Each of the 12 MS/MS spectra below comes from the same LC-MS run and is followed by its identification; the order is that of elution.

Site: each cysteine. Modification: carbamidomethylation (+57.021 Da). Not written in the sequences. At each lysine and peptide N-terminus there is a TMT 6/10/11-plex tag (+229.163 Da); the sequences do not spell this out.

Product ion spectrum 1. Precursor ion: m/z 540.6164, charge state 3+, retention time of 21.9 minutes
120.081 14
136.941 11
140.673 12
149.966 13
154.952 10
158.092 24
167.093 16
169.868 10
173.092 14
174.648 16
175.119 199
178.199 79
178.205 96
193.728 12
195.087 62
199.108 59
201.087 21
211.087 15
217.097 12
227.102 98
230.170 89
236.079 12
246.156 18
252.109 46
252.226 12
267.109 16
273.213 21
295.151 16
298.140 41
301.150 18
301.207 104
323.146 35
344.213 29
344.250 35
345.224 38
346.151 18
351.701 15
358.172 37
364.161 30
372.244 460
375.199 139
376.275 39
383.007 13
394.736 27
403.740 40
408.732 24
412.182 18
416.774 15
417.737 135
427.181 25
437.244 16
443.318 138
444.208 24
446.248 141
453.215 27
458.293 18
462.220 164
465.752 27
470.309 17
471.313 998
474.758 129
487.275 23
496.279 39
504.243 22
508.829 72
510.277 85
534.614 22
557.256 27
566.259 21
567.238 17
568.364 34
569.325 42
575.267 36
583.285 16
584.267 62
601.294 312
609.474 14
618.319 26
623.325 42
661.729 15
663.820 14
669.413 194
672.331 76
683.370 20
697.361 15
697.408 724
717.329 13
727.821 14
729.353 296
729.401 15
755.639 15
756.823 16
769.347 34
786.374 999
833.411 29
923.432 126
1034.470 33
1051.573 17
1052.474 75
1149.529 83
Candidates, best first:
  AAVPEHGGAPEAER (confident)
Explained peaks:
175.119 → y(1)
375.199 → y(3)
504.243 → y(4)
601.294 → y(5)
301.150 → y(5)^2
672.331 → y(6)
729.353 → y(7)
786.374 → y(8)
923.432 → y(9)
462.220 → y(9)^2
1052.474 → y(10)
1149.529 → y(11)
575.267 → y(11)^2
301.207 → b(1)
372.244 → b(2)
471.313 → b(3)
568.364 → b(4)
697.408 → b(5)
417.737 → b(6)^2
446.248 → b(7)^2
474.758 → b(8)^2
510.277 → b(9)^2
623.325 → b(11)^2
158.092 → y(1)-NH3
358.172 → y(3)-NH3
583.285 → y(5)-H2O
584.267 → y(5)-NH3
769.347 → y(8)-NH3
453.215 → y(9)-H2O^2
1034.470 → y(10)-H2O
566.259 → y(11)-H2O^2
408.732 → b(6)-H2O^2
437.244 → b(7)-H2O^2
465.752 → b(8)-H2O^2
273.213 → a(1)
344.250 → a(2)
443.318 → a(3)
669.413 → a(5)
534.614 → prec-H2O^3
167.093 → internal HG-CO
173.092 → internal EA-CO
195.087 → internal HG
199.108 → internal PE-CO
201.087 → internal EA
227.102 → internal PE
252.109 → internal HGG
267.109 → internal EH
298.140 → internal APE
323.146 → internal HGGA
346.151 → internal PEH-H2O
364.161 → internal PEH
427.181 → internal PEAE
230.170 → cleaved tag

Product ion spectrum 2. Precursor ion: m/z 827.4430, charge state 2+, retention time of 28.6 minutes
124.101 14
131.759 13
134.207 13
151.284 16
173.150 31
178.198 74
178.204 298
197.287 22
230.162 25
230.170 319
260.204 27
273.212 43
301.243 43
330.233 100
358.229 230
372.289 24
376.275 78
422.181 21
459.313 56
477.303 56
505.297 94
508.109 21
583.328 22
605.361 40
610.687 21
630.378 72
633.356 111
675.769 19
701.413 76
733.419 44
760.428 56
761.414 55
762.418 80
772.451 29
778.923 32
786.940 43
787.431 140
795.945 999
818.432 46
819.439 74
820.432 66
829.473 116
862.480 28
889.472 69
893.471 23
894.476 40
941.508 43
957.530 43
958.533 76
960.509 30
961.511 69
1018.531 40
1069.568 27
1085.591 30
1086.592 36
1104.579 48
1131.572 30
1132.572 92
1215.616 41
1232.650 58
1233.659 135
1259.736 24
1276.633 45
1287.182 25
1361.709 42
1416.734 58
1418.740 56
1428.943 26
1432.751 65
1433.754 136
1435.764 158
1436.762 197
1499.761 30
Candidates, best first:
  QFQQGAAGNM[Oxidation]K (confident)
Explained peaks:
376.275 → y(1)
893.471 → y(7)
358.229 → b(1)
505.297 → b(2)
633.356 → b(3)
761.414 → b(4)
818.432 → b(5)
889.472 → b(6)
960.509 → b(7)
1131.572 → b(9)
459.313 → y(2)-CH4SO
630.378 → y(4)-CH4SO
701.413 → y(5)-CH4SO
772.451 → y(6)-CH4SO
829.473 → y(7)-CH4SO
957.530 → y(8)-CH4SO
1085.591 → y(9)-CH4SO
1232.650 → y(10)-CH4SO
330.233 → a(1)
477.303 → a(2)
605.361 → a(3)
733.419 → a(4)
230.170 → cleaved tag
1086.592 → y(9)-CH4SO iso1

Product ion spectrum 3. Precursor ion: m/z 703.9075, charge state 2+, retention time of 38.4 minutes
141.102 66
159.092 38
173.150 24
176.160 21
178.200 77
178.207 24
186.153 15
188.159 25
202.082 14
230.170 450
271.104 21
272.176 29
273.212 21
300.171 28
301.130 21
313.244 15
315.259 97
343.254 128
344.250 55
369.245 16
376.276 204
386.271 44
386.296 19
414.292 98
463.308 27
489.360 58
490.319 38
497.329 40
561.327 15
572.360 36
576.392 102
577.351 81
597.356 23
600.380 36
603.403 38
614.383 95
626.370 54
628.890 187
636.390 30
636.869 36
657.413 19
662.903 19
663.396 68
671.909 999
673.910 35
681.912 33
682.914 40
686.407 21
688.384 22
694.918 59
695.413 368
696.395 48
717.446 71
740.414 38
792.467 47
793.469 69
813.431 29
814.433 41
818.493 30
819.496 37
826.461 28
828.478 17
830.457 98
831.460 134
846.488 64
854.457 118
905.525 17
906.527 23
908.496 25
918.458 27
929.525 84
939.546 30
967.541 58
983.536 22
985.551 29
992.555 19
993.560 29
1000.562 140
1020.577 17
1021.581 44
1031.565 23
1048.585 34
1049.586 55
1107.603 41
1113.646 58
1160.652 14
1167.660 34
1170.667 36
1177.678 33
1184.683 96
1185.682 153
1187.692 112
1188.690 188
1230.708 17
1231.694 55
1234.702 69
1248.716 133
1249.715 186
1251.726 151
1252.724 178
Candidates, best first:
  LAM[Oxidation]ENNIK (fairly confident)
Explained peaks:
376.276 → y(1)
489.360 → y(2)
603.403 → y(3)
717.446 → y(4)
846.488 → y(5)
343.254 → b(1)
414.292 → b(2)
561.327 → b(3)
918.458 → b(6)
828.478 → y(5)-H2O
929.525 → y(6)-CH4SO
1000.562 → y(7)-CH4SO
497.329 → b(3)-CH4SO
626.370 → b(4)-CH4SO
740.414 → b(5)-CH4SO
854.457 → b(6)-CH4SO
967.541 → b(7)-CH4SO
315.259 → a(1)
386.296 → a(2)
671.909 → prec-CH4SO^2
230.170 → cleaved tag
Probably co-isolated: RIDTDLSK/2 at m/z 703.42, with y(2) 463.308, y(3) 576.392, b(3) 614.383, y(5) 792.467, b(5) 830.457, y(7) 1020.577

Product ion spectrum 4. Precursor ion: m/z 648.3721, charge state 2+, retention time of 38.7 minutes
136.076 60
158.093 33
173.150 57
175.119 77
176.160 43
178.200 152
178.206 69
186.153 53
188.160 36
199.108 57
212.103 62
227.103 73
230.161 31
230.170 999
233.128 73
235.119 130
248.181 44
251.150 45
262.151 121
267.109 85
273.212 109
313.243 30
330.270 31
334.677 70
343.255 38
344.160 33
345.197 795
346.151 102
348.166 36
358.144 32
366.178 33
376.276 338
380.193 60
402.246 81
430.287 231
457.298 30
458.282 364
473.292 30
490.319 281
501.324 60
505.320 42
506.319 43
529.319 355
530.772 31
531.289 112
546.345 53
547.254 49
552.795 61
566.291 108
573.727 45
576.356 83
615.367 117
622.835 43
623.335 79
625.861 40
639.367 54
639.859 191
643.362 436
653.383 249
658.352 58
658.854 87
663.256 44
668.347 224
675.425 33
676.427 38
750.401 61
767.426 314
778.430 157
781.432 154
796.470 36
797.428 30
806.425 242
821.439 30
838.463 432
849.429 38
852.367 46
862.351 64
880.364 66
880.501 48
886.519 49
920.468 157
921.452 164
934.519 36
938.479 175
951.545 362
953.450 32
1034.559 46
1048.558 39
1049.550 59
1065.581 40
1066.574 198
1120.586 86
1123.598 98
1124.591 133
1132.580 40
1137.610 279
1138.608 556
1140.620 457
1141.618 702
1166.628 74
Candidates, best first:
  DIANYNK (confident)
Explained peaks:
376.276 → y(1)
490.319 → y(2)
653.383 → y(3)
767.426 → y(4)
838.463 → y(5)
951.545 → y(6)
345.197 → b(1)
458.282 → b(2)
529.319 → b(3)
643.362 → b(4)
806.425 → b(5)
920.468 → b(6)
473.292 → y(2)-NH3
750.401 → y(4)-NH3
821.439 → y(5)-NH3
934.519 → y(6)-NH3
430.287 → a(2)
501.324 → a(3)
615.367 → a(4)
778.430 → a(5)
639.367 → prec-H2O^2
639.859 → prec-NH3^2
136.076 → imm(Y)
230.170 → cleaved tag

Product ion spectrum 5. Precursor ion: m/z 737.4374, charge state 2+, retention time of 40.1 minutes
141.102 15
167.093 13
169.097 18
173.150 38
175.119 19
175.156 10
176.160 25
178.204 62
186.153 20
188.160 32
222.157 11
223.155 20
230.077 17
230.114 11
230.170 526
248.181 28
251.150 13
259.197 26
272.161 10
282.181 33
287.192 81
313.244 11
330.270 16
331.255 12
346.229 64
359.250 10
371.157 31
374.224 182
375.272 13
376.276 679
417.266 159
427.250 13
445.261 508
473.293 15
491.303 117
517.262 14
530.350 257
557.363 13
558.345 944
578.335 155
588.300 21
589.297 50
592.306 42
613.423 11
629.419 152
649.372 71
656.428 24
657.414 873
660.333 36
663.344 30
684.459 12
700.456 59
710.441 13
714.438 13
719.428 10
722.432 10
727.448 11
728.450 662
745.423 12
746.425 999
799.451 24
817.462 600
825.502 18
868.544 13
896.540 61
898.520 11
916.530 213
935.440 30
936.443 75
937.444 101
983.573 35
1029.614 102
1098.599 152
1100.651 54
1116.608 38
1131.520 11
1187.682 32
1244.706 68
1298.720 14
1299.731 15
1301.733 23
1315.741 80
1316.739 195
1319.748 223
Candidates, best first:
  GSALVAPASDK (confident)
Explained peaks:
376.276 → y(1)
491.303 → y(2)
578.335 → y(3)
649.372 → y(4)
746.425 → y(5)
817.462 → y(6)
916.530 → y(7)
1029.614 → y(8)
1100.651 → y(9)
1187.682 → y(10)
287.192 → b(1)
374.224 → b(2)
445.261 → b(3)
558.345 → b(4)
657.414 → b(5)
728.450 → b(6)
825.502 → b(7)
896.540 → b(8)
983.573 → b(9)
1098.599 → b(10)
359.250 → y(1)-NH3
473.293 → y(2)-H2O
799.451 → y(6)-H2O
898.520 → y(7)-H2O
427.250 → b(3)-H2O
710.441 → b(6)-H2O
259.197 → a(1)
346.229 → a(2)
417.266 → a(3)
530.350 → a(4)
629.419 → a(5)
700.456 → a(6)
868.544 → a(8)
141.102 → internal AP-CO
169.097 → internal AP
272.161 → internal SAL
371.157 → internal PASD
230.170 → cleaved tag

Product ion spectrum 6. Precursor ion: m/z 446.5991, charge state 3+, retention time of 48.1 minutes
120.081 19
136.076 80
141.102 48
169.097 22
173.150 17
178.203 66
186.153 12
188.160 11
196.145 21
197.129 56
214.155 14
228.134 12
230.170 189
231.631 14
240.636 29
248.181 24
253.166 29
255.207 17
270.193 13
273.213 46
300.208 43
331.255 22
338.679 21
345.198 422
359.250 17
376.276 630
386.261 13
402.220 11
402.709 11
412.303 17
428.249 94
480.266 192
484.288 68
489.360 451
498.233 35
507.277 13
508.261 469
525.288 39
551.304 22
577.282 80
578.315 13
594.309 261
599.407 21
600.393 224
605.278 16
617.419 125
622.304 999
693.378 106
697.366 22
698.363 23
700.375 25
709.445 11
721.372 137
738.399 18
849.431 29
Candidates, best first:
  DYNVQIK (confident)
Explained peaks:
376.276 → y(1)
489.360 → y(2)
617.419 → y(3)
345.198 → b(1)
508.261 → b(2)
622.304 → b(3)
721.372 → b(4)
849.431 → b(5)
359.250 → y(1)-NH3
599.407 → y(3)-H2O
600.393 → y(3)-NH3
605.278 → b(3)-NH3
480.266 → a(2)
594.309 → a(3)
693.378 → a(4)
228.134 → internal VQ
136.076 → imm(Y)
230.170 → cleaved tag

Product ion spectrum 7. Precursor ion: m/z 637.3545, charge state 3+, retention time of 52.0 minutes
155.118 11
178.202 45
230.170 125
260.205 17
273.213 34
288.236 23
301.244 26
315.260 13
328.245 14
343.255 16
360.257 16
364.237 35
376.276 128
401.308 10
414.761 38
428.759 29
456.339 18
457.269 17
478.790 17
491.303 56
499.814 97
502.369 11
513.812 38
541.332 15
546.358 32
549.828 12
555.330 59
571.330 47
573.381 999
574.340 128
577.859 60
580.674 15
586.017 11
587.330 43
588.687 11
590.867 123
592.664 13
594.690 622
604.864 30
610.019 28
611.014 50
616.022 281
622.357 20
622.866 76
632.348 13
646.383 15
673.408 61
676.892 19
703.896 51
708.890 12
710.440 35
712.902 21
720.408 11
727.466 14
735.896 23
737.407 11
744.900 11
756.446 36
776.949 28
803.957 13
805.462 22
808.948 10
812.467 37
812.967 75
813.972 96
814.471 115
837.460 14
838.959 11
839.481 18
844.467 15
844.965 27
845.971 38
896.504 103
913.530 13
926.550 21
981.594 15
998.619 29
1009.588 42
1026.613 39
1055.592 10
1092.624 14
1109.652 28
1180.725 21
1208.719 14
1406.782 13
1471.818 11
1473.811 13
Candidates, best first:
  LIRDEGLM[Oxidation]VM[Oxidation]DK (fairly confident)
Explained peaks:
376.276 → y(1)
491.303 → y(2)
737.407 → y(4)
343.255 → b(1)
456.339 → b(2)
727.466 → b(4)
364.237 → b(4)^2
428.759 → b(5)^2
913.530 → b(6)
457.269 → b(6)^2
1026.613 → b(7)
513.812 → b(7)^2
587.330 → b(8)^2
574.340 → y(3)-CH4SO
673.408 → y(4)-CH4SO
710.440 → b(4)-NH3
839.481 → b(5)-NH3
896.504 → b(6)-NH3
1009.588 → b(7)-NH3
1109.652 → b(8)-CH4SO
1208.719 → b(9)-CH4SO
315.260 → a(1)
998.619 → a(7)
616.022 → prec-CH4SO^3
230.170 → cleaved tag

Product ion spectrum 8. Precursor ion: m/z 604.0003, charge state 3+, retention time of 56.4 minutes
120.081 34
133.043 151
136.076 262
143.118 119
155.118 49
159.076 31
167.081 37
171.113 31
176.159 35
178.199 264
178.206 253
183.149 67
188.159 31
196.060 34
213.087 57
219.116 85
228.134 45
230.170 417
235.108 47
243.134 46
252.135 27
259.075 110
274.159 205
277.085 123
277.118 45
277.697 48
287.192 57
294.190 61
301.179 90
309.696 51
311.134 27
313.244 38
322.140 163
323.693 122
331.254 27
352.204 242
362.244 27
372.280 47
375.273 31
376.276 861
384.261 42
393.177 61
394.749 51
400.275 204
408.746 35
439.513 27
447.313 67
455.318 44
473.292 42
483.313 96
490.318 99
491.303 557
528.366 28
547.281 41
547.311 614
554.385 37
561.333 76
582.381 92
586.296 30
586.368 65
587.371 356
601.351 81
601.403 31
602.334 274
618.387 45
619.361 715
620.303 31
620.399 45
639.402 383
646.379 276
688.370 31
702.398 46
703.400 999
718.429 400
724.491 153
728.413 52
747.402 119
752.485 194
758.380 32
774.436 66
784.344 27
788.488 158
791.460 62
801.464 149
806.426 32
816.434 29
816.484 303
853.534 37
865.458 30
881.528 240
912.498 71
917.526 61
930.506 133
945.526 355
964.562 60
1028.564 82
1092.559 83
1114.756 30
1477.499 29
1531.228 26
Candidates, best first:
  GLM[Oxidation]VGIEM[Oxidation]VQDK (confident)
Explained peaks:
376.276 → y(1)
491.303 → y(2)
619.361 → y(3)
718.429 → y(4)
865.458 → y(5)
287.192 → b(1)
400.275 → b(2)
547.311 → b(3)
646.379 → b(4)
703.400 → b(5)
816.484 → b(6)
945.526 → b(7)
1092.559 → b(8)
473.292 → y(2)-H2O
601.351 → y(3)-H2O
602.334 → y(3)-NH3
301.179 → y(3)-H2O^2
801.464 → y(5)-CH4SO
930.506 → y(6)-CH4SO
483.313 → b(3)-CH4SO
582.381 → b(4)-CH4SO
639.402 → b(5)-CH4SO
752.485 → b(6)-CH4SO
881.528 → b(7)-CH4SO
1028.564 → b(8)-CH4SO
372.280 → a(2)
618.387 → a(4)
788.488 → a(6)
917.526 → a(7)
143.118 → internal GI-CO
171.113 → internal GI
228.134 → internal VQ
243.134 → internal IE
259.075 → internal EM[Oxidation]-H2O
277.085 → internal EM[Oxidation]
230.170 → cleaved tag

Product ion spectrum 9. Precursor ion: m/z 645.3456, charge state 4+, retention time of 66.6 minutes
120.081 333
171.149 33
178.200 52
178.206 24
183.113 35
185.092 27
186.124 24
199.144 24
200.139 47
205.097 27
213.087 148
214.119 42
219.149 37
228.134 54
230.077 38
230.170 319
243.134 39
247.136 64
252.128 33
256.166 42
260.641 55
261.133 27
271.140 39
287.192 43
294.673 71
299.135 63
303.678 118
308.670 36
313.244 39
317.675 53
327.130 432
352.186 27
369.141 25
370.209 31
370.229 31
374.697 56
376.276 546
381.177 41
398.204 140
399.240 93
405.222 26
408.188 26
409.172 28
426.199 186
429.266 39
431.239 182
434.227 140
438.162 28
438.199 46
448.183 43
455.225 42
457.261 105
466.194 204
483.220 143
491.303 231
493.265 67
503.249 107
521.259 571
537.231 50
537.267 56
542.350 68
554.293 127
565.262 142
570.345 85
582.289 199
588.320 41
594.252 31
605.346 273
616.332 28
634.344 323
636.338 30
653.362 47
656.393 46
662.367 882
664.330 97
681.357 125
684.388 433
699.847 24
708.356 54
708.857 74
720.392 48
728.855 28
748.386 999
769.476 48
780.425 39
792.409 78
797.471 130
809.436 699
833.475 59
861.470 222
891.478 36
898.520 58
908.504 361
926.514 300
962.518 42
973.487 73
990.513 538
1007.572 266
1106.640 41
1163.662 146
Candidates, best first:
  GM[Oxidation]SLNLEPDNVGVVVFGNDK (confident)
Explained peaks:
376.276 → y(1)
491.303 → y(2)
605.346 → y(3)
662.367 → y(4)
809.436 → y(5)
405.222 → y(5)^2
908.504 → y(6)
1007.572 → y(7)
1106.640 → y(8)
1163.662 → y(9)
287.192 → b(1)
434.227 → b(2)
521.259 → b(3)
634.344 → b(4)
748.386 → b(5)
861.470 → b(6)
990.513 → b(7)
588.320 → y(3)-NH3
792.409 → y(5)-NH3
891.478 → y(6)-NH3
370.229 → b(2)-CH4SO
457.261 → b(3)-CH4SO
503.249 → b(3)-H2O
570.345 → b(4)-CH4SO
616.332 → b(4)-H2O
684.388 → b(5)-CH4SO
797.471 → b(6)-CH4SO
926.514 → b(7)-CH4SO
973.487 → b(7)-NH3
493.265 → a(3)
720.392 → a(5)
833.475 → a(6)
962.518 → a(7)
171.149 → internal VV-CO
185.092 → internal PD-CO
186.124 → internal NV-CO
199.144 → internal VV
200.139 → internal LN-CO
205.097 → internal FG
213.087 → internal PD
214.119 → internal NV
228.134 → internal LN
230.077 → internal DN
243.134 → internal LE
256.166 → internal VGV
271.140 → internal NVG
327.130 → internal PDN
370.209 → internal NVGV
426.199 → internal PDNV
483.220 → internal PDNVG
582.289 → internal PDNVGV
120.081 → imm(F)
230.170 → cleaved tag

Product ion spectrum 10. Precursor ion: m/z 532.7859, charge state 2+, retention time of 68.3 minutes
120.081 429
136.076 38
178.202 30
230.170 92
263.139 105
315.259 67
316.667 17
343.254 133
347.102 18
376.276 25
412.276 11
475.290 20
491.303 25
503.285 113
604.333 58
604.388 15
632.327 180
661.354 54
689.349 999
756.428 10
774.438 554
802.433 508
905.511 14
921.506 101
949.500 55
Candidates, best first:
  ICEGLFP (confident)
Explained peaks:
263.139 → y(2)
343.254 → b(1)
503.285 → b(2)
632.327 → b(3)
689.349 → b(4)
802.433 → b(5)
949.500 → b(6)
315.259 → a(1)
475.290 → a(2)
604.333 → a(3)
661.354 → a(4)
774.438 → a(5)
921.506 → a(6)
347.102 → internal CEG
120.081 → imm(F)
230.170 → cleaved tag

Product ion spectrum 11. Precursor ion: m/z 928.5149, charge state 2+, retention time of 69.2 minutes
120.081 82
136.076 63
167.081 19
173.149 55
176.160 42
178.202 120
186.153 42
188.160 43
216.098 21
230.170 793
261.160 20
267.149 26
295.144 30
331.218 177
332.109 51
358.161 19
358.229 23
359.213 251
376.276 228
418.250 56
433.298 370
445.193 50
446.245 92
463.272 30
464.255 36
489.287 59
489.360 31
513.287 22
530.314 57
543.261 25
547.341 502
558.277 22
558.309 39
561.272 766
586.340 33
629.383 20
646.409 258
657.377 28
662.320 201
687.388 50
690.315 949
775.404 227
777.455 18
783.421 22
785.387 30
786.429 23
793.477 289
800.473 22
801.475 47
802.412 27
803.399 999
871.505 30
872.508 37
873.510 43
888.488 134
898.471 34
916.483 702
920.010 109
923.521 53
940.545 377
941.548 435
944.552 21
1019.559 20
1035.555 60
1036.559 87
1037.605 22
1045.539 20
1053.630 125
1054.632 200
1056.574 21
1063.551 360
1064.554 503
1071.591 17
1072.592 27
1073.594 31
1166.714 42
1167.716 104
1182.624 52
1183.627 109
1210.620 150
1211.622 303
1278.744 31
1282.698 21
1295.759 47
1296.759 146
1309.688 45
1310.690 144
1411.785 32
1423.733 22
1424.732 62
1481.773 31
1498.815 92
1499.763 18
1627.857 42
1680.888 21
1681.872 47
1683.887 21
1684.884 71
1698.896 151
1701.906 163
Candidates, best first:
  ESDELIFFVNGK (confident)
Explained peaks:
376.276 → y(1)
433.298 → y(2)
547.341 → y(3)
646.409 → y(4)
793.477 → y(5)
940.545 → y(6)
1053.630 → y(7)
1166.714 → y(8)
1295.759 → y(9)
359.213 → b(1)
446.245 → b(2)
561.272 → b(3)
690.315 → b(4)
803.399 → b(5)
916.483 → b(6)
1063.551 → b(7)
1210.620 → b(8)
1309.688 → b(9)
1423.733 → b(10)
530.314 → y(3)-NH3
629.383 → y(4)-NH3
923.521 → y(6)-NH3
543.261 → b(3)-H2O
785.387 → b(5)-H2O
898.471 → b(6)-H2O
1045.539 → b(7)-H2O
331.218 → a(1)
418.250 → a(2)
662.320 → a(4)
775.404 → a(5)
888.488 → a(6)
1035.555 → a(7)
1182.624 → a(8)
261.160 → internal IF
267.149 → internal FF-CO
295.144 → internal FF
332.109 → internal SDE
358.161 → internal DEL
445.193 → internal SDEL
120.081 → imm(F)
230.170 → cleaved tag
941.548 → y(6) iso1

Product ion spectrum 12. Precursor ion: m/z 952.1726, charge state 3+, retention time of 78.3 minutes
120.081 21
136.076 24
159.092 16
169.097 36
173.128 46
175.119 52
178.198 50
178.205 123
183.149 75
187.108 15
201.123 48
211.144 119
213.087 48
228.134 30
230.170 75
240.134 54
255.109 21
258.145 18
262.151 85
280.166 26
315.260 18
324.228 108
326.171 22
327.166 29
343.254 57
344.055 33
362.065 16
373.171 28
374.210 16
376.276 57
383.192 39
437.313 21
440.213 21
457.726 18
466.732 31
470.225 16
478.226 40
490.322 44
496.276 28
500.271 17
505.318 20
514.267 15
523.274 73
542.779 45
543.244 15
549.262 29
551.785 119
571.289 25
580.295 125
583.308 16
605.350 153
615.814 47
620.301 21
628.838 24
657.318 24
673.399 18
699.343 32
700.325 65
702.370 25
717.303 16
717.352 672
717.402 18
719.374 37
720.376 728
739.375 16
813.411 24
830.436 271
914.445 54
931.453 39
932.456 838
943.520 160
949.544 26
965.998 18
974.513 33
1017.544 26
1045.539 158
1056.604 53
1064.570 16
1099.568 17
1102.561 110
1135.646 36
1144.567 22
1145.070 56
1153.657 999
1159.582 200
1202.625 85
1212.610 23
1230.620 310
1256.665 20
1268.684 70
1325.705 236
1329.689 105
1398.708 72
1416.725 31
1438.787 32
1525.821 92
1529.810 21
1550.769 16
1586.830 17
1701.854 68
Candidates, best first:
  LFDDPDLGGAVSLGDPLLLPAASESR (confident)
Explained peaks:
175.119 → y(1)
262.151 → y(2)
478.226 → y(4)
549.262 → y(5)
620.301 → y(6)
717.352 → y(7)
830.436 → y(8)
943.520 → y(9)
1056.604 → y(10)
1153.657 → y(11)
1268.684 → y(12)
1325.705 → y(13)
1438.787 → y(14)
1525.821 → y(15)
343.254 → b(1)
490.322 → b(2)
605.350 → b(3)
720.376 → b(4)
932.456 → b(6)
1045.539 → b(7)
1102.561 → b(8)
1159.582 → b(9)
1230.620 → b(10)
1329.689 → b(11)
1416.725 → b(12)
1529.810 → b(13)
1586.830 → b(14)
1701.854 → b(15)
699.343 → y(7)-H2O
700.325 → y(7)-NH3
813.411 → y(8)-NH3
1135.646 → y(11)-H2O
702.370 → b(4)-H2O
914.445 → b(6)-H2O
1212.610 → b(10)-H2O
1398.708 → b(12)-H2O
315.260 → a(1)
1017.544 → a(7)
1202.625 → a(10)
169.097 → internal PA
173.128 → internal SL-CO
183.149 → internal PL-CO
187.108 → internal VS
201.123 → internal SL
211.144 → internal PL
213.087 → internal DP
228.134 → internal LGG
240.134 → internal PAA
258.145 → internal AVS
324.228 → internal PLL
326.171 → internal PDL
327.166 → internal PAAS
373.171 → internal SLGD
383.192 → internal PDLG
437.313 → internal PLLL
440.213 → internal PDLGG
543.244 → internal PAASES
120.081 → imm(F)
230.170 → cleaved tag

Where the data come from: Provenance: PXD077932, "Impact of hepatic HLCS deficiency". Derived from Mus musculus. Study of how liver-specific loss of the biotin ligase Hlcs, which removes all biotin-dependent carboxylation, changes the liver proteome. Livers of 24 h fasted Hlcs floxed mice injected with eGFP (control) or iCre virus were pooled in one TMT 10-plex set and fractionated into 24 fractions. Liver lysed in 8 M urea/TEAB, digested with LysC and trypsin, TMT 10-plex labelled, basic pH reverse-phase fractionation into 24 fractions, each run 2 h on Easy nLC 1200 with Orbitrap Fusion Lumos, HCD MS2. Sample details: run type: fraction series; material: liver; genotype: Hlcs floxed; time: 24 h fasted; tmt mix: eGFP-injected control and iCre-injected Hlcs liver knockout; fraction: 3. Protein digestion was performed with trypsin. Spectra were recorded on Orbitrap Fusion Lumos using HCD fragmentation.